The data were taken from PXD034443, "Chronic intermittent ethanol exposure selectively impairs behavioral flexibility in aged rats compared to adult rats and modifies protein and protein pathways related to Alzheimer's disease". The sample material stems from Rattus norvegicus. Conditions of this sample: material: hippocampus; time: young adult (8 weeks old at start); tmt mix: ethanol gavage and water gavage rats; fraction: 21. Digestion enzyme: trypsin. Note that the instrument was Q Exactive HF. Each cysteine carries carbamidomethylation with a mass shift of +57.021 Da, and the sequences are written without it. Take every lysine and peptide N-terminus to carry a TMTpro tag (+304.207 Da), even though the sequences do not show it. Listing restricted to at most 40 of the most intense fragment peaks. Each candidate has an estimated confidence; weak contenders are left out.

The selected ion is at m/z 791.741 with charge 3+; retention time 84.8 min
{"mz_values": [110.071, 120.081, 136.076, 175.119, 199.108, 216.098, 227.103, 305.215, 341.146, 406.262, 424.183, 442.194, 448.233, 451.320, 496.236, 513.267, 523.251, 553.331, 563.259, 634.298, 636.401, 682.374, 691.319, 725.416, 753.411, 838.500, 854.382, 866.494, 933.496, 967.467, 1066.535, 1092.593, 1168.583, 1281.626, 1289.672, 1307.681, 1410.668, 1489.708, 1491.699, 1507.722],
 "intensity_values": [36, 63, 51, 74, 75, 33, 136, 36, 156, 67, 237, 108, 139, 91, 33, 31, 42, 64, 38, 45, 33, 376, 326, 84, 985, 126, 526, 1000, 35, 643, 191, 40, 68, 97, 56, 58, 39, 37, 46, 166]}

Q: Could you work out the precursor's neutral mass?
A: Mass (neutral) 2372.201 Da, computed as (m/z − 1.00728) × 3.

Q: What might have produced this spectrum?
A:
1. TFEAIPENTVIYGADCLR | 99%

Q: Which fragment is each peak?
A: 175.119 y1, 448.233 y3, 563.259 y4, 634.298 y5, 691.319 y6, 854.382 y7, 967.467 y8, 1066.535 y9, 1281.626 y11, 1410.668 y12, 1507.722 y13, 406.262 b1, 553.331 b2, 682.374 b3, 753.411 b4, 866.494 b5, 1092.593 b7, 1307.681 b9, 1489.708 y13-H2O, 1289.672 b9-H2O, 725.416 a4, 838.500 a5, 199.108 internal PE-CO, 216.098 internal NT, 227.103 internal PE, 341.146 internal PEN, 442.194 internal PENT, 120.081 Imm-F, 136.076 Imm-Y, 305.215 cleaved tag

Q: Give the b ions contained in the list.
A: b1, b2, b3, b4, b5, b7 and b9.

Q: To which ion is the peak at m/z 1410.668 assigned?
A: m/z 1410.668 = y12; the last 12 residues (ENTVIYGADCLR), charge 1+.

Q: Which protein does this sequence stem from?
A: Dynactin subunit 6 (Dctn6, A0A8I5Y4I3), residues 250 to 267; it is shared, with other genes numbering 1.

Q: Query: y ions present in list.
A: y1, y3, y4, y5, y6, y7, y8, y9, y11, y12 and y13.